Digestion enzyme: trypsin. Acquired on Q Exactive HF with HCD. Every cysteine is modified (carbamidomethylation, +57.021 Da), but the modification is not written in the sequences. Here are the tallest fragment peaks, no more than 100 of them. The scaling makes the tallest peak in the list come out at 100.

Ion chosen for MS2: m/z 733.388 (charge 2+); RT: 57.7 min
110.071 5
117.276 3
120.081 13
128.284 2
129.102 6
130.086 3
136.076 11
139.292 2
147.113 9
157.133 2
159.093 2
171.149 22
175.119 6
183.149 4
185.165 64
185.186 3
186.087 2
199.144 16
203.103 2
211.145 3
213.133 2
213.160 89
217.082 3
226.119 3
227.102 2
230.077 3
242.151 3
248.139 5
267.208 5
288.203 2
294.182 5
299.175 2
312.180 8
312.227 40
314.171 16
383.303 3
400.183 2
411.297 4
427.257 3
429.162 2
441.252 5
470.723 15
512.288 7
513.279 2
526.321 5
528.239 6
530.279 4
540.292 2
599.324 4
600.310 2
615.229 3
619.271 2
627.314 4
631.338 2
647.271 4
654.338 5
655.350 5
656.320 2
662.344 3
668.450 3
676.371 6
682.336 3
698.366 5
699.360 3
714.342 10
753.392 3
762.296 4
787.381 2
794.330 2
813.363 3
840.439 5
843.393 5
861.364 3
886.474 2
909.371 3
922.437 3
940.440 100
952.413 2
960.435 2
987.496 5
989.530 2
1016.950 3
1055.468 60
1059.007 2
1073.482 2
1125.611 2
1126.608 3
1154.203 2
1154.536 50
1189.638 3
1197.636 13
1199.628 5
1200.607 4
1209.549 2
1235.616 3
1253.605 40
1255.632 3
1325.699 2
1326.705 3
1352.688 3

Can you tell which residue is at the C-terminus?
That is lysine (K).

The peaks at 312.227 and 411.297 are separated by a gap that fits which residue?
The step is 99.070; valine (V) has residue mass 99.068 and matches it.

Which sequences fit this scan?
LVVVDPESDAFFK
Est. probability: 90%

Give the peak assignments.
120.08 (immonium F) | 129.10 (y1-H2O) | 130.09 (y1-NH3) | 147.11 (y1) | 171.15 (int(VV-CO)) | 185.17 (a2) | 199.14 (int(VV)) | 213.16 (b2) | 217.08 (int(ES)) | 227.10 (int(PE)) | 294.18 (y2) | 312.23 (b3) | 314.17 (int(VVD)) | 383.30 (a4) | 411.30 (b4) | 429.16 (int(DPES)) | 441.25 (y3) | 470.72 (y8²⁺) | 512.29 (y4) | 526.32 (b5) | 528.24 (y9²⁺) | 627.31 (y5) | 647.27 (int(PESDAF)) | 714.34 (y6) | 843.39 (y7) | 922.44 (y8-H2O) | 940.44 (y8) | 1055.47 (y9) | 1154.54 (y10) | 1253.61 (y11) | 1352.69 (y12)

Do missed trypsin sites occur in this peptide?
Zero missed sites.

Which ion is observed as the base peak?
Peak at m/z 940.440, assigned y8: the last 8 residues (PESDAFFK), charge 1+.

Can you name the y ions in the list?
y1, y2, y3, y4, y5, y6, y7, y8, y9, y10, y11 and y12.

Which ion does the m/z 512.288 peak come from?
For m/z 512.288, the assignment is y4: the last 4 residues (AFFK), charge 1+.